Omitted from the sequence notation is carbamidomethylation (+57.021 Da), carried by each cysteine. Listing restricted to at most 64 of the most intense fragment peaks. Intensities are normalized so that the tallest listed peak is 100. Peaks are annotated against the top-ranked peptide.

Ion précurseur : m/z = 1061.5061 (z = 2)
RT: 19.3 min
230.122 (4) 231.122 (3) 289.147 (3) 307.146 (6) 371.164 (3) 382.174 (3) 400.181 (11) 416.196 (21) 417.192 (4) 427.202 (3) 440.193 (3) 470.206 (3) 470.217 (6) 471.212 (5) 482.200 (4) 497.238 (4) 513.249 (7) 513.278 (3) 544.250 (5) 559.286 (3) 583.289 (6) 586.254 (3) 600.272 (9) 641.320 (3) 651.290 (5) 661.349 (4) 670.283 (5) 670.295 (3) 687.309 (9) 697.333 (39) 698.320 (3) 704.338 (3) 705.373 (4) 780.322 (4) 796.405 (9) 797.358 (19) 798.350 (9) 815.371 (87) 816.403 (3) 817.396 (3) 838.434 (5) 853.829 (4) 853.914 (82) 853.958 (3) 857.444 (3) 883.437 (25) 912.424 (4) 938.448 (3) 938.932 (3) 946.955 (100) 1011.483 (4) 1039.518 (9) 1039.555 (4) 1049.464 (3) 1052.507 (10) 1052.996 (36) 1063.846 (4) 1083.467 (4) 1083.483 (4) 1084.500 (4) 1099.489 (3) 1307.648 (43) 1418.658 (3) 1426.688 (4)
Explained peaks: 307.15 is y(2)+, 400.18 is internal PSSQ, 416.20 is b(3)+, 470.21 is y(3)+, 497.24 is internal PSSQP, 513.25 is b(4)+, 583.29 is y(4)+, 600.27 is b(5)+, 670.28 is b(6)-NH3+, 687.31 is b(6)+, 697.33 is y(6)+, 796.41 is y(7)+, 797.36 is b(7)-H2O+, 798.35 is b(7)-NH3+, 815.37 is b(7)+, 853.91 is y(17)++, 883.44 is y(8)+, 912.42 is b(8)+, 938.45 is y(18)-NH3++, 946.96 is y(18)++, 1039.52 is y(10)+, 1052.51 is precursor-H2O++, 1053.00 is precursor-NH3++, 1083.48 is b(10)+, 1307.65 is y(13)+, 1418.66 is y(14)-NH3+
Candidates:
#1 TQWPSSQPGNGVSVGGLYCK	0.99
Theoretical neutral mass: 2120.9949 Da | Mass error: +1.3 ppm | Bonds covered: 14 of 19 | Neutral mass: 2120.998 Da | Residues the ladder does not order: T1-Q2, G9-N10, G11-V12, C19-K20

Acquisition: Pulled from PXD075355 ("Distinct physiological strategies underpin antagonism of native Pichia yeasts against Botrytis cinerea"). The study covers Pichia kudriavzevii and Pichia kluyveri. Recorded for this sample: material: cells from culture; treatment: mono-culture. Digestion: trypsin. MS used: timsTOF Pro.